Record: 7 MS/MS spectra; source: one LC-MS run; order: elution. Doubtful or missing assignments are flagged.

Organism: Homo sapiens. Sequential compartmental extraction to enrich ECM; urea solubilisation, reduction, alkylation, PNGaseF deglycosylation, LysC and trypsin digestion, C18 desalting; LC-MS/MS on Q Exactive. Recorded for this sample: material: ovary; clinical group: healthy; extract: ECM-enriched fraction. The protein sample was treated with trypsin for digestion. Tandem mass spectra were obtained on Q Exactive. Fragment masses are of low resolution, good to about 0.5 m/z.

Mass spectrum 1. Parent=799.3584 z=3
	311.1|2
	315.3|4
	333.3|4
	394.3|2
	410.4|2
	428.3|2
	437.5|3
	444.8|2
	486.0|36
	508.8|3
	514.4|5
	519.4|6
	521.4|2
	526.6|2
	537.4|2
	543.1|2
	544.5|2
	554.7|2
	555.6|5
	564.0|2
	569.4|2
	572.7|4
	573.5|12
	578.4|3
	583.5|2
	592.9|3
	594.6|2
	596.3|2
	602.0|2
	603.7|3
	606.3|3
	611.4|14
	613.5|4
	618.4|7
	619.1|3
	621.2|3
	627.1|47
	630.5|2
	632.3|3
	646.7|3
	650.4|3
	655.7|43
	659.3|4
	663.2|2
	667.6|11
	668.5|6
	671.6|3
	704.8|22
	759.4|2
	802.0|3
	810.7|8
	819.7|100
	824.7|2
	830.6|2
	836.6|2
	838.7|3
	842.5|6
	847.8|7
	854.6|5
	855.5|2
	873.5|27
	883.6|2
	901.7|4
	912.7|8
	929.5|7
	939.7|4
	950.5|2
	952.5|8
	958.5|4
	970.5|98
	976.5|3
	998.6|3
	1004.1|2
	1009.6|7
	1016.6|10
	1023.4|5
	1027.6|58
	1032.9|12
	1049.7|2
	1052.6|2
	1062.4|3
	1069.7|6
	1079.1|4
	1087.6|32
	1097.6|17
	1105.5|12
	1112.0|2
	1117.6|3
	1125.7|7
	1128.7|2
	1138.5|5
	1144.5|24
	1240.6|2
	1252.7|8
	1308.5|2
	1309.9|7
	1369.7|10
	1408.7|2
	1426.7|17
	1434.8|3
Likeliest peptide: GESGNKGEP[+15.9949]GSAGPQGPP[+15.9949]GPSGEEGK (0.70); or GESGNKGEP[+15.9949]GSAGPQGPPGP[+15.9949]SGEEGK (0.05)
Positional isomers that this scan does not fully resolve.
Measured neutral mass: 2395.053 Da
What each peak is for the first candidate:
y3-H2O	315.3
y3	333.3
y10++	486.0
b11++	508.8
y5	519.4
y6	606.3
y13++	627.1
y14++	655.7
b16-H2O++	704.8
b8	759.4
y18++	819.7
b9-H2O	854.6
b9-H2O isotope	855.5
y9	873.5
y20++	912.7
b10	929.5
b21++	939.7
y10-H2O	952.5
y10	970.5
y11-H2O	1009.6
b11	1016.6
y11	1027.6
b23++	1032.9
b12	1087.6
y24++	1105.5
b25++	1125.7
b13	1144.5
y13	1252.7
b15	1369.7
b16-H2O	1408.7
b16	1426.7

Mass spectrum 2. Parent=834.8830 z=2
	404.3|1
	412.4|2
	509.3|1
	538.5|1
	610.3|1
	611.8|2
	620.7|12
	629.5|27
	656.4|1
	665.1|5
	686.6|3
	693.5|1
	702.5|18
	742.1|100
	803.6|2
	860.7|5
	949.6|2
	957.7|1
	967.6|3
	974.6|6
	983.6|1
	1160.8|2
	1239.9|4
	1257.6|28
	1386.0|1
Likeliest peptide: GEPGAPGENGTP[+15.9949]GQTGAR (0.70)
Measured neutral mass: 1667.751 Da
What each peak is:
y4	404.3
b5	412.4
y13-H2O++	620.7
y13++	629.5
y14++	665.1
y7	702.5
y16++	742.1
y8	803.6
y9	860.7
b11-H2O	949.6
b11	967.6
y10	974.6
y12	1160.8
y13-H2O	1239.9
y13	1257.6

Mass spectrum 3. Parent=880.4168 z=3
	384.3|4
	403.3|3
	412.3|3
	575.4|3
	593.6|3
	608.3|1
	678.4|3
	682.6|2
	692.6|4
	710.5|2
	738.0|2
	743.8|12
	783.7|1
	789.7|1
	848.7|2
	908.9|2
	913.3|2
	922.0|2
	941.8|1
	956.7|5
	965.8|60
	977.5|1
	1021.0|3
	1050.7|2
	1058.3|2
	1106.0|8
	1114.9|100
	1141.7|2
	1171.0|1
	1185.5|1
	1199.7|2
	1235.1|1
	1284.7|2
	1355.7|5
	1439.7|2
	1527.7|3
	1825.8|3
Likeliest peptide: GLAGLP[+15.9949]GQP[+15.9949]GPP[+15.9949]GHP[+15.9949]GPP[+15.9949]GEP[+15.9949]GTDGAAGK (0.35)
Measured neutral mass: 2638.229 Da
What each peak is:
a5	384.3
y5	403.3
b5	412.3
y13++	593.6
y15++	678.4
b8-H2O	692.6
b8	710.5
y24+++	743.8
y21-H2O++	956.7
y21++	965.8
b11	977.5
y23++	1058.3
y24++	1114.9
y26++	1199.7
b14	1284.7
y15	1355.7

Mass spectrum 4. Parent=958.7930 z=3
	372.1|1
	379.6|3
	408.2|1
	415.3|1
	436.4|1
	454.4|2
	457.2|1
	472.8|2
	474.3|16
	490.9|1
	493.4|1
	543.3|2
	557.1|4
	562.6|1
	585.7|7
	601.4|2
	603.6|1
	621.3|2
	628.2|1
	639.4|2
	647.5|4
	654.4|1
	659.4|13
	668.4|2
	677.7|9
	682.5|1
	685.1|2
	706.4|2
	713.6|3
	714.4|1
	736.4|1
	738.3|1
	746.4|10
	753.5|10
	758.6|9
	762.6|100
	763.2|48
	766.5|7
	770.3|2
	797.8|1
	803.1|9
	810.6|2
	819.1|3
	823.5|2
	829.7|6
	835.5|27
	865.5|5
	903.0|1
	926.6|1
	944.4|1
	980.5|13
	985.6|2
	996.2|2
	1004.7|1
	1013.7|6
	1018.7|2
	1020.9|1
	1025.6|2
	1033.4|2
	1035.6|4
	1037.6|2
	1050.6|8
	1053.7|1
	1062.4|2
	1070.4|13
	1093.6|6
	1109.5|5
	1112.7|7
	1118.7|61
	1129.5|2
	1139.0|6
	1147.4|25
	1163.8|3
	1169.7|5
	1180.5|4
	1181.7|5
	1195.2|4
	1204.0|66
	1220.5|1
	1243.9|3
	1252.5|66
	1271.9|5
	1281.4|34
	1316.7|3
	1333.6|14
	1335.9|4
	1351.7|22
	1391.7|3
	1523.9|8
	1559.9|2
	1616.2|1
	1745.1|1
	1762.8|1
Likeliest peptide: GEQGPP[+15.9949]GPP[+15.9949]GFQGLP[+15.9949]GPSGPAGEVGKP[+15.9949]GER (0.60); or GEQGPP[+15.9949]GPP[+15.9949]GFQGLPGP[+15.9949]SGPAGEVGKP[+15.9949]GER (0.10)
Positional isomers that this scan does not fully resolve.
Measured neutral mass: 2873.357 Da
What each peak is for the first candidate:
y4	474.3
y11++	557.1
y6	659.4
y14++	677.7
y23+++	746.4
y16-H2O++	753.5
y7	758.6
y16++	762.6
y25+++	803.1
y17++	819.1
y26+++	835.5
y21++	1013.7
b11-H2O	1035.6
y22++	1070.4
y11	1112.7
y23++	1118.7
y24++	1147.4
y12	1169.7
b12	1181.7
y25++	1204.0
y26++	1252.5
y27-H2O++	1271.9
b14-H2O	1333.6
b14	1351.7
y16	1523.9

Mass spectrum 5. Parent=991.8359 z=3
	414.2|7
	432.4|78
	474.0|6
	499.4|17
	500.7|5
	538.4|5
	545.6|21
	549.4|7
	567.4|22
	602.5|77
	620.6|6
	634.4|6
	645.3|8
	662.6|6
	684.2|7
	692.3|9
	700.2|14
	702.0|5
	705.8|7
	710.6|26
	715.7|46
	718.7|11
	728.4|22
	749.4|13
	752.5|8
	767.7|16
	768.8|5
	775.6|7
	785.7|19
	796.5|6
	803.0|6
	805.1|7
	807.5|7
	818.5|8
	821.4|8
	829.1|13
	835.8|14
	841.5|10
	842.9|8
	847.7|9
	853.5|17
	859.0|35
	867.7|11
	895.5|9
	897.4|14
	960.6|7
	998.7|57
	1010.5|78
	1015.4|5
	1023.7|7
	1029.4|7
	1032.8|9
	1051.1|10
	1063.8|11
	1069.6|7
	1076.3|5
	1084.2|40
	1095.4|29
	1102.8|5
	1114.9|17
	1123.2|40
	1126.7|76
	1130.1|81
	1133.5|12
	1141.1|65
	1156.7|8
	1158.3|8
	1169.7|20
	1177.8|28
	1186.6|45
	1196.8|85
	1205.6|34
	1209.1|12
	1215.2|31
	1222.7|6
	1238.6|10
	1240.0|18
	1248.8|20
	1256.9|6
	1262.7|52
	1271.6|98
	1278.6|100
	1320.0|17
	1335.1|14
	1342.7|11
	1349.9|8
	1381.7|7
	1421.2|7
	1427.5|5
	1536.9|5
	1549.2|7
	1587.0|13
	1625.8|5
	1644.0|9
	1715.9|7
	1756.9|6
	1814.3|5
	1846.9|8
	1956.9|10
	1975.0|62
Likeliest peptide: GPSGEAGTAGP[+15.9949]P[+15.9949]GTP[+15.9949]GPQGLLGAP[+15.9949]GILGLP[+15.9949]GSR (0.30)
Measured neutral mass: 2972.486 Da
What each peak is:
y4	432.4
b6	499.4
b7-H2O	538.4
y5	545.6
y6	602.5
y13++	620.6
y7	715.7
b9	728.4
b20-H2O++	859.0
y10	998.7
y11	1069.6
y23++	1095.4
y24-H2O++	1114.9
y12	1126.7
b26++	1130.1
b14	1169.7
b27-H2O++	1177.8
b27++	1186.6
b28++	1215.2
y27++	1238.6
y13	1240.0
b29-H2O++	1262.7
b29++	1271.6

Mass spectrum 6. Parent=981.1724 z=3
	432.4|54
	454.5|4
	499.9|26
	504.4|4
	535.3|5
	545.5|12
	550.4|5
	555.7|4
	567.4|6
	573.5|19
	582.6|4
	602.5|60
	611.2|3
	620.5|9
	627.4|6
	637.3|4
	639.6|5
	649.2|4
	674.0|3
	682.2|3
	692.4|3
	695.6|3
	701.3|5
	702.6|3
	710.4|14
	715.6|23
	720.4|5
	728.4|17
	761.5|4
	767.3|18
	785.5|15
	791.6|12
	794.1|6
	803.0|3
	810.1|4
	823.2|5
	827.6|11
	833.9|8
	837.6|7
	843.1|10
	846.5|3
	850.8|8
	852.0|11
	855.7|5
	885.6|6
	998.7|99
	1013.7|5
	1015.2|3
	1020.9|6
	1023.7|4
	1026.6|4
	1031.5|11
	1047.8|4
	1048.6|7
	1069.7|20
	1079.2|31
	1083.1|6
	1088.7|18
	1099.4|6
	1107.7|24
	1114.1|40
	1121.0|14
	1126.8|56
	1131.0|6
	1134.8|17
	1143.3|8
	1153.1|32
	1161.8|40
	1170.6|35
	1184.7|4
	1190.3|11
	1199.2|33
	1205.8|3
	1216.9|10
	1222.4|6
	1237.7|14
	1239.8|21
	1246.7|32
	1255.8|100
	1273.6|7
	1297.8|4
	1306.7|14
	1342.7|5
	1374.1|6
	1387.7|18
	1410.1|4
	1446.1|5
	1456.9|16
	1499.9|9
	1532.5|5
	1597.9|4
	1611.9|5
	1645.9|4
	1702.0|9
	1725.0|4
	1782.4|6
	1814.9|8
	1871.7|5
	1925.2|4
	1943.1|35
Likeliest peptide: GPSGEAGTAGPP[+15.9949]GTPGPQGLLGAP[+15.9949]GILGLP[+15.9949]GSR (0.50); or GPSGEAGTAGPPGTP[+15.9949]GPQGLLGAP[+15.9949]GILGLP[+15.9949]GSR (0.15)
Positional isomers that this scan does not fully resolve.
Measured neutral mass: 2940.495 Da
What each peak is for the first candidate:
y4	432.4
y10++	499.9
y5	545.5
y6	602.5
y13++	620.5
b9-H2O	710.4
y7	715.6
b9	728.4
b18++	767.3
b10	785.5
y18-H2O++	837.6
b20-H2O++	843.1
y18++	846.5
b20++	852.0
y9	885.6
y10	998.7
b25-H2O++	1048.6
y11	1069.7
y23++	1079.2
y24++	1107.7
b26++	1114.1
y12	1126.8
y25++	1143.3
b27-H2O++	1161.8
b27++	1170.6
b28-H2O++	1190.3
b28++	1199.2
y27++	1222.4
y13	1239.8
b29-H2O++	1246.7
b29++	1255.8

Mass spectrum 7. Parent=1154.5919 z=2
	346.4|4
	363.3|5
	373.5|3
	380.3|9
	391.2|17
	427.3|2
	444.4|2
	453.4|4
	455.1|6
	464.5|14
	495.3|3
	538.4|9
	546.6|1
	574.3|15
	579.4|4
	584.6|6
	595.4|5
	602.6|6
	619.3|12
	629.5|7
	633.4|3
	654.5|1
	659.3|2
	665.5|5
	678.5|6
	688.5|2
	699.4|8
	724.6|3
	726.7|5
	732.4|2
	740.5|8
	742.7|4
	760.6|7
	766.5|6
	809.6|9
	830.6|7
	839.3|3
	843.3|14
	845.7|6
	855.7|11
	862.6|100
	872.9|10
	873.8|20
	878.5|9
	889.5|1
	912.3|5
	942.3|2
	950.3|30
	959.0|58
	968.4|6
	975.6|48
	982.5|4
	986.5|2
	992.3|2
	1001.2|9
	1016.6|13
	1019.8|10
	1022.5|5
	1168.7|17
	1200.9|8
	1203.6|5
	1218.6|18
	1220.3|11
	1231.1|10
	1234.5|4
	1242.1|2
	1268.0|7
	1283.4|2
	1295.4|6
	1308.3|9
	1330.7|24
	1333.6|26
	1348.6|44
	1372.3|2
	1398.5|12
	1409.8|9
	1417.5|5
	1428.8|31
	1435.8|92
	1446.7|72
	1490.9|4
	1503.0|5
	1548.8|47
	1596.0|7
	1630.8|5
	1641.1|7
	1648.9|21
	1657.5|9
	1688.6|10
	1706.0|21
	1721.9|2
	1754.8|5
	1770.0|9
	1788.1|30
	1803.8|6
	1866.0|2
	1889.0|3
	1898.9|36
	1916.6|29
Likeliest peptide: IYDPLGTISEEDLPNLFFPK (0.99)
Cleavages seen: 11 of 19
Measured neutral mass: 2307.169 Da
Peptide ends: one end was not made by the enzyme
What each peak is:
y3	391.2
y4	538.4
a5	574.3
y5-H2O	633.4
b6	659.3
a7	732.4
y7	862.6
y17++	959.0
y8	975.6
y18++	1016.6
b11	1218.6
y11-H2O	1330.7
b12	1333.6
y11	1348.6
y12	1435.8
b13	1446.7
y13	1548.8